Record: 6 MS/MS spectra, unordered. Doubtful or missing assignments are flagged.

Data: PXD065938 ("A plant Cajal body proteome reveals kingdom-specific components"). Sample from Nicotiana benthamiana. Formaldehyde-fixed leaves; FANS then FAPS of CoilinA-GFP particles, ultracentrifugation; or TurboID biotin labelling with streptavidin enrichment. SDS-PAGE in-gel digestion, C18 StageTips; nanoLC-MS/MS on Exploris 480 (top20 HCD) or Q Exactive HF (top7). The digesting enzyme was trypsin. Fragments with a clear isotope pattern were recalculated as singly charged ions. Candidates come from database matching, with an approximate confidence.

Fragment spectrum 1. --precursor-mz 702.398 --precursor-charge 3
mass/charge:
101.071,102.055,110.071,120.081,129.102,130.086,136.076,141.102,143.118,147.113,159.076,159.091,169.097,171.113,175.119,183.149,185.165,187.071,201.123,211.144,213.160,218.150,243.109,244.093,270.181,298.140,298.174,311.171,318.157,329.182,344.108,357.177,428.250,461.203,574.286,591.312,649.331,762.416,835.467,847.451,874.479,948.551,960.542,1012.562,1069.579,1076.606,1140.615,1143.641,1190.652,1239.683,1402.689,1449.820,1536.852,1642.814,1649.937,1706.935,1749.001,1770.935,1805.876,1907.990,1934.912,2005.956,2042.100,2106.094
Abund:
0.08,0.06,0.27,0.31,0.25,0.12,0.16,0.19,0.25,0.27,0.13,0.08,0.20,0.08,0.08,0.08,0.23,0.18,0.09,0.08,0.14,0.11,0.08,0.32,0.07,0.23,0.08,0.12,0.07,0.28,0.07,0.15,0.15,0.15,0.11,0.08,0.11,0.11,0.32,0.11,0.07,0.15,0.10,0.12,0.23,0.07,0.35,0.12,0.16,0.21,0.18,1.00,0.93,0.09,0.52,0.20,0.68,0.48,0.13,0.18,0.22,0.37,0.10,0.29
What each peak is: none
Putative peptide: unknown
Precursor neutral mass: 2104.172 Da

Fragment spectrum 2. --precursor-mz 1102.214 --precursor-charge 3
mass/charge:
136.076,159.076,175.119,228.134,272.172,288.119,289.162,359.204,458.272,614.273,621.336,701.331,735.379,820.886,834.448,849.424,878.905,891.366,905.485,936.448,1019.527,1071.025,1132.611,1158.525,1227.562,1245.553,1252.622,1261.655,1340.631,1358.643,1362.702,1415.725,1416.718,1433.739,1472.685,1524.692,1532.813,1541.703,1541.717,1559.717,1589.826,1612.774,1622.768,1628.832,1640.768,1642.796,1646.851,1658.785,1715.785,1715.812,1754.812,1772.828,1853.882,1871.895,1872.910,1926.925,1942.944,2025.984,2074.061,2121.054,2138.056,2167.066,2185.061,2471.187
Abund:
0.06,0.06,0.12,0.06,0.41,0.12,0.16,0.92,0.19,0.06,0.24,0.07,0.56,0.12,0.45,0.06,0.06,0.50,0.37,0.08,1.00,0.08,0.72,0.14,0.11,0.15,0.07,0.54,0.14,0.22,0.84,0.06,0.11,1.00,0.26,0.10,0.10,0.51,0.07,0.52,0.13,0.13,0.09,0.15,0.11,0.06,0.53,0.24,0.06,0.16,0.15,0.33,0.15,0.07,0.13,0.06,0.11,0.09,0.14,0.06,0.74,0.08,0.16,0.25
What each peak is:
136.076,imm Y
159.076,b2
175.119,y1
228.134,LN internal
272.172,y2
288.119,b3
359.204,y3
458.272,y4
614.273,b12-H2O^2
621.336,y5
735.379,y6
820.886,b16-H2O^2
834.448,y7
891.366,b8
905.485,y8
936.448,b19^2
1019.527,y9
1132.611,y10
1158.525,b11
1245.553,b12
1261.655,y11
1340.631,b13-H2O
1358.643,b13
1362.702,y12
1415.725,y13-H2O
1416.718,y13-NH3
1433.739,y13
1472.685,b14
1532.813,y14
1541.703,b15-H2O
1559.717,b15
1589.826,y15
1628.832,y16-H2O
1640.768,b16-H2O
1646.851,y16
1658.785,b16
1715.812,b17
1754.812,b18-H2O
1772.828,b18
1853.882,b19-H2O
1871.895,b19
1872.910,b19+i
1942.944,b20
2025.984,b21-H2O
2471.187,b25
Putative peptide: SAEYMTHAPLGSLNSVGGVATEINAVNYVSPR
Conf.: near certain, 99%
Precursor neutral mass: 3303.620 Da

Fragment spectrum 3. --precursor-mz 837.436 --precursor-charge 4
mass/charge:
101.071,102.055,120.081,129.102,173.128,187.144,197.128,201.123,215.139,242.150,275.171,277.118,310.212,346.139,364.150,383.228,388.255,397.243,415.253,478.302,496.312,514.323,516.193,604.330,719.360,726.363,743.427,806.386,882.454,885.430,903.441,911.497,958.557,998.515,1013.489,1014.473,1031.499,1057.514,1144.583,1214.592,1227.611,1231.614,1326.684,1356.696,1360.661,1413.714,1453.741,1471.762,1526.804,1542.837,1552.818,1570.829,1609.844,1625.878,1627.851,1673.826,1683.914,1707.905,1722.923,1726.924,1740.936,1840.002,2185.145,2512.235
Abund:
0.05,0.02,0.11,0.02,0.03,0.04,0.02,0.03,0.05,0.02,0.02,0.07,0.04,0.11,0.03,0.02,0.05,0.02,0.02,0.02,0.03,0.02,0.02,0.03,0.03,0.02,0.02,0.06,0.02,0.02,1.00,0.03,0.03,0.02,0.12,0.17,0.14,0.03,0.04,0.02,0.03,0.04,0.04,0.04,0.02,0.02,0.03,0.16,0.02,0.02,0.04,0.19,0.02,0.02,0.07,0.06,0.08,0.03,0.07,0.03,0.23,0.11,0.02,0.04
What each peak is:
101.071,imm Q
102.055,imm E
120.081,imm F
129.102,y1-H2O
187.144,a2
197.128,b2-H2O
201.123,y2-NH3
215.139,b2
242.150,IQ internal
275.171,y3
277.118,FE internal
310.212,b3-H2O
346.139,FES-H2O internal
364.150,FES internal
388.255,y4
397.243,b4-H2O
415.253,b4
496.312,b5-H2O
514.323,b5
516.193,PSDTD internal
604.330,y6
719.360,y7
743.427,b7
806.386,y8
885.430,y9-H2O
903.441,y9
911.497,b18-H2O^2
958.557,b9
1013.489,y10-H2O
1014.473,y10-NH3
1031.499,y10
1144.583,y11
1214.592,y12-NH3
1231.614,y12
1360.661,y13
1413.714,b27-H2O^2
1453.741,b14-H2O
1471.762,b14
1542.837,a15
1552.818,b15-H2O
1570.829,b15
1683.914,b16
1722.923,b17-H2O
1740.936,b17
1840.002,b18
2185.145,b21-H2O
Putative peptide: ITLSVTQSKPETGEVIGVFESIQPSDTDLGAK
Conf.: near certain, 99%
Precursor neutral mass: 3345.715 Da

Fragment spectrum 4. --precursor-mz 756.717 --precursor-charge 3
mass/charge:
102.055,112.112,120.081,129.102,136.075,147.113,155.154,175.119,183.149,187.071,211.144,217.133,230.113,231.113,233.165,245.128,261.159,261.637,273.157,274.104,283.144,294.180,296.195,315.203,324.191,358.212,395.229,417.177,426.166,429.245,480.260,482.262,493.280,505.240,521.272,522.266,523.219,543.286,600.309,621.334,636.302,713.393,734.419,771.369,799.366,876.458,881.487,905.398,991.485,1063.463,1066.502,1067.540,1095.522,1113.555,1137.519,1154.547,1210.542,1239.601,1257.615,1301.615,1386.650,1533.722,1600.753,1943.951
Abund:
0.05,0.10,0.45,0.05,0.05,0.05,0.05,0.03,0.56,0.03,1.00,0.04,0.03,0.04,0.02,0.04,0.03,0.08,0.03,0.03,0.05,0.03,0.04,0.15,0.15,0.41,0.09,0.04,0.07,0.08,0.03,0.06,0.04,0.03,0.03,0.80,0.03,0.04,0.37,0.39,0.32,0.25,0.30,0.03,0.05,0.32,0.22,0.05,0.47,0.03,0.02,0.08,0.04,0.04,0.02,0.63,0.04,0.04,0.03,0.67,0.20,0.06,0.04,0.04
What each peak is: none
Putative peptide: unassigned
Precursor neutral mass: 2267.129 Da

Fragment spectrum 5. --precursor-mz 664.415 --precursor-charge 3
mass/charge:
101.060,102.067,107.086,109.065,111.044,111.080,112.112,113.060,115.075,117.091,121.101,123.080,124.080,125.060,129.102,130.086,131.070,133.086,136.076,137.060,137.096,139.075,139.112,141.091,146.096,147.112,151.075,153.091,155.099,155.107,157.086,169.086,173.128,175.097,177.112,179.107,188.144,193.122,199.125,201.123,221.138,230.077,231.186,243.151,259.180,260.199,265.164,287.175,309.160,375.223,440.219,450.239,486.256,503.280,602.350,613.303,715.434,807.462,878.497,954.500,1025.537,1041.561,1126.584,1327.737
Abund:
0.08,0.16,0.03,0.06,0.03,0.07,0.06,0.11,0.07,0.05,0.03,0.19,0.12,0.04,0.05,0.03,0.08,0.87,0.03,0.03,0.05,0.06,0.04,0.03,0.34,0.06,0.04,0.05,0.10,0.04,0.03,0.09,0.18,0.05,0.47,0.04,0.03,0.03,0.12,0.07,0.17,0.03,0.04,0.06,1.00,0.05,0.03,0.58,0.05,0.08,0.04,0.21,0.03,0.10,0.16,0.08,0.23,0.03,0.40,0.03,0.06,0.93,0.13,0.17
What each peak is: none
Putative peptide: none found
Precursor neutral mass: 1990.223 Da

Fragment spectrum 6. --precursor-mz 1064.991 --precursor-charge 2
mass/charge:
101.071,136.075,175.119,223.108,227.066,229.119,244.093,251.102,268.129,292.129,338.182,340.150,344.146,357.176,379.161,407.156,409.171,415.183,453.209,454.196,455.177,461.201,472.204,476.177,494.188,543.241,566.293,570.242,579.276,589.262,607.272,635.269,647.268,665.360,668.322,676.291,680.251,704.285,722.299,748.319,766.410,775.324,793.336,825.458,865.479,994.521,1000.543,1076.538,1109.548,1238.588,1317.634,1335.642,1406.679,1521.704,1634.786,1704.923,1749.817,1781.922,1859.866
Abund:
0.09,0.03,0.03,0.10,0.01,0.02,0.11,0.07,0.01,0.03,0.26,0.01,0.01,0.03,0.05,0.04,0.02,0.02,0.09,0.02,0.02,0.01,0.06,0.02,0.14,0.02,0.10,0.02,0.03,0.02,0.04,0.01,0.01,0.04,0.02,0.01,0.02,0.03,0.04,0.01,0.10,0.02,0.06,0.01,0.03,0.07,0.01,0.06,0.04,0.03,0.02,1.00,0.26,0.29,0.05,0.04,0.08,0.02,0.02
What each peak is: none
Putative peptide: no reliable match
Precursor neutral mass: 2127.967 Da